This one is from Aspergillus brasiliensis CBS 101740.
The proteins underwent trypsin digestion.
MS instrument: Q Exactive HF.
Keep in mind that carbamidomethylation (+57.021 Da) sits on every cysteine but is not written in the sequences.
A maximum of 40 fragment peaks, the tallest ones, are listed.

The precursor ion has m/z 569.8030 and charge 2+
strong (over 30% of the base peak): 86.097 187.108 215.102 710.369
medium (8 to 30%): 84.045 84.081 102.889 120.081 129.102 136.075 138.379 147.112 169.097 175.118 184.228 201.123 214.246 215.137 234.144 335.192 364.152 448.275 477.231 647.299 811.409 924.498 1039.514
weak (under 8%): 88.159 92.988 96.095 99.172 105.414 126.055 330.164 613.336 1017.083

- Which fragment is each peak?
  immonium L/I	86.097
b2	215.102
y6	710.369
a2	187.108
immonium F	120.081
y7	811.409
y8	924.498
y3	335.192
immonium K-NH3	84.081
y1-H2O	129.102
internal TFD	364.152
internal DLTF	477.231
y4	448.275
y1	147.112
internal LT	215.137
y2	234.144
internal DLT	330.164

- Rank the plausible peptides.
  VDLTFDLTSK
Chance of being right: 0.99
Next best: nothing close

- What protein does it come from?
  Uncharacterized protein (ASPBRDRAFT_178962, A0A1L9UH97), residues 98 to 107.